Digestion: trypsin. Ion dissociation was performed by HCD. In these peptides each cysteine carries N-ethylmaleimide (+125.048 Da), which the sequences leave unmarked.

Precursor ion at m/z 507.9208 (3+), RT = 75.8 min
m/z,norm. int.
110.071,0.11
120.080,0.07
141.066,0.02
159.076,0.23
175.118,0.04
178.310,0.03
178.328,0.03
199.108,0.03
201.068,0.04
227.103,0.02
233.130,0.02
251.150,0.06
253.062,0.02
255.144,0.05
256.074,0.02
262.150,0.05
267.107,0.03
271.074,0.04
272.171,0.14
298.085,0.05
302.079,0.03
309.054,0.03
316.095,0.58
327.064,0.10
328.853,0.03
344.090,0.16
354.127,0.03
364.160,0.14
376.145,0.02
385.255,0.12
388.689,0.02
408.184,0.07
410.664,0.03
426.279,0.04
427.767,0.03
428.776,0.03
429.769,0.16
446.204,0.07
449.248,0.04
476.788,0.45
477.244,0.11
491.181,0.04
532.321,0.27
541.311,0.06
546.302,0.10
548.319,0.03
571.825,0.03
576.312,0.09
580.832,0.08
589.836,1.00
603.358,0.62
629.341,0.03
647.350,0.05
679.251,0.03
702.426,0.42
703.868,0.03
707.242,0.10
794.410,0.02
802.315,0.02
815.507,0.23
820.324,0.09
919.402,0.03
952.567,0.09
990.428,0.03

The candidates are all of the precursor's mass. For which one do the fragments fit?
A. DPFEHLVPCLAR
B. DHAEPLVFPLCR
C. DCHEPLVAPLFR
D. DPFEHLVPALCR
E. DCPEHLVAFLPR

Option: E; peptide: DCPEHLVAFLPR. Per candidate, the matched b and y ions number 2 for A, 2 for B, 14 for C, 2 for D and 19 for E.

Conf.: 0.99
Labelled peaks: {"175.118": "y1", "272.171": "y2", "385.255": "y3", "532.321": "y4", "603.358": "y5", "702.426": "y6", "815.507": "y7", "952.567": "y8", "476.788": "y8 2+", "541.311": "y9 2+", "589.836": "y10 2+", "703.868": "y11 2+", "344.090": "b2", "707.242": "b5", "354.127": "b5 2+", "820.324": "b6", "410.664": "b6 2+", "919.402": "b7", "990.428": "b8", "255.144": "y2-NH3", "580.832": "y10-H2O 2+", "802.315": "b6-H2O", "316.095": "a2", "679.251": "a5", "199.108": "PE-CO internal", "227.103": "PE internal", "251.150": "HL internal", "267.107": "EH internal", "364.160": "PEH internal", "477.244": "PEHL internal", "576.312": "PEHLV internal", "647.350": "PEHLVA internal", "110.071": "immonium H", "120.080": "immonium F"}